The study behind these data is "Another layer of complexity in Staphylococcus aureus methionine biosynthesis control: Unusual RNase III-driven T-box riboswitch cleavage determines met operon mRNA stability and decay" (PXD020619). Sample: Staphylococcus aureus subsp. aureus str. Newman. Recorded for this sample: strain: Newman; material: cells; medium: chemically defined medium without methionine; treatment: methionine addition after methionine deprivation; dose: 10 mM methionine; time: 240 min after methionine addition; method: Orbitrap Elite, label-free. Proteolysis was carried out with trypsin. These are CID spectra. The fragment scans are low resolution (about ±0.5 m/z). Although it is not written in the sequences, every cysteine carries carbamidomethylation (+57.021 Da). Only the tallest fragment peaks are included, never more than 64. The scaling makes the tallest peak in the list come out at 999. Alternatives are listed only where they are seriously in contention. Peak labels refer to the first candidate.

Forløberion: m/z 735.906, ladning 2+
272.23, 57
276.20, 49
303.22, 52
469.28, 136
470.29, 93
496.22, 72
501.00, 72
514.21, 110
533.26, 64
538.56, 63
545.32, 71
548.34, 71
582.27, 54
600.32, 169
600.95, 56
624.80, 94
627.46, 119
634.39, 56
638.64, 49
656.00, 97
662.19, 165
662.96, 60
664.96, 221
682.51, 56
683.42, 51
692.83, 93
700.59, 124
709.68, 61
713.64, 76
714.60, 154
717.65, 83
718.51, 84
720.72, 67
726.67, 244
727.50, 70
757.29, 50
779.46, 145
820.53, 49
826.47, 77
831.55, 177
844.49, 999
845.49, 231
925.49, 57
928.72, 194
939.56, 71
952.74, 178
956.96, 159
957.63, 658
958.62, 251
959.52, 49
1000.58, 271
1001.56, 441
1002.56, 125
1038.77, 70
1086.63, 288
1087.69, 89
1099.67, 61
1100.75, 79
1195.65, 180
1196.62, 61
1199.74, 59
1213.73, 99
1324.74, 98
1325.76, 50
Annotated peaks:
- y7+, 844.49
- y8+, 957.63
- y9+, 1086.63
- y8+ iso1, 958.62
- y7+ iso1, 845.49
- y11++, 664.96
- b11+, 1195.65
- y10++, 600.32
- y12++, 700.59
- b6+, 627.46
- b5+, 514.21
- b12+, 1324.74
- y11-H2O++, 656.00
- y9+ iso1, 1087.69
- y7-H2O+, 826.47
- b5-H2O+, 496.22
- y8-H2O+, 939.56
- y4+, 533.26
- b11+ iso1, 1196.62
- y10+, 1199.74
- b3+, 272.23
- y5+, 634.39
- b12+ iso1, 1325.76
- y2+, 276.20
Hits:
- AAELELPLTKEEK, 99%
Modifications: none; Elemental formula: C65H111N15O23; Monoisotopic mass: 1469.7977 Da; Matched intensity: 50%; Observed mass: 1469.797 Da; Stretches of unproven order: P7-L8, K10-E11